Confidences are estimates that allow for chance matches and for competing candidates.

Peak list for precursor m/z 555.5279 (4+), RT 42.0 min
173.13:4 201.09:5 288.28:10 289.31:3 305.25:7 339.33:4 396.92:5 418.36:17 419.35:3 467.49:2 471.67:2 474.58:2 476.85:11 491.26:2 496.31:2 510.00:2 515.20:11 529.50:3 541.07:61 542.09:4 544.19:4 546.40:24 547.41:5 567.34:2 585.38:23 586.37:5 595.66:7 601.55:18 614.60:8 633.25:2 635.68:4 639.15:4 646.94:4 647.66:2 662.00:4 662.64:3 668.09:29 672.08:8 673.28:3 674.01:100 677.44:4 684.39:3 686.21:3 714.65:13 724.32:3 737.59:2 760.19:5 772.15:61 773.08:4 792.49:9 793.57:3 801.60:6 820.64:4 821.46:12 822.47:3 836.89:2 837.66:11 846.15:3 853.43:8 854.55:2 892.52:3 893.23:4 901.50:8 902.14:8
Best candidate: SLDADKDNKITPEDMQISAK
Probability: 99%
Calculated mass: 2218.0787 Da
Share of listed intensity explained: 54%
Measured neutral mass: 2218.082 Da
Residues the ladder does not order: S1-L2, D3-E13, S18-K20
Peak assignments: a2+ at 173.13, a3+ or y3-NH3+ at 288.28, y3+ at 305.25, y4+ at 418.36, y4+ iso1 at 419.35, b13+++ at 476.85, b14+++ at 515.20, y5+ at 546.40, y5+ iso1 at 547.41, b11++ or b16+++ at 601.55, y12-H2O++ at 672.08, y18+++ at 674.01, y6+ at 677.44, b13++ at 714.65, b14++ at 772.15, y7+ at 792.49, y7+ iso1 at 793.57, b15++ at 837.66, b16++ at 901.50

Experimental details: The biological material was derived from Magallana gigas. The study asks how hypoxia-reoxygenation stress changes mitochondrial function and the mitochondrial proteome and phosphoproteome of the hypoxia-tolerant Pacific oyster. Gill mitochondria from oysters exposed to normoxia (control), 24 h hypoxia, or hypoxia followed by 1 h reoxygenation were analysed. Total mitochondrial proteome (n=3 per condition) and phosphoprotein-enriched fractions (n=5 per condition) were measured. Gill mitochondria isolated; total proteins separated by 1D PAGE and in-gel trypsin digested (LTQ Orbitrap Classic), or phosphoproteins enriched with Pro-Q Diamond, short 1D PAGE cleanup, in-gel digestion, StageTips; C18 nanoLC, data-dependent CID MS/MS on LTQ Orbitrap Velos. Peptides were generated by digestion with trypsin. Dissociation method: CID. Expect fragment mass errors of up to 0.5 m/z.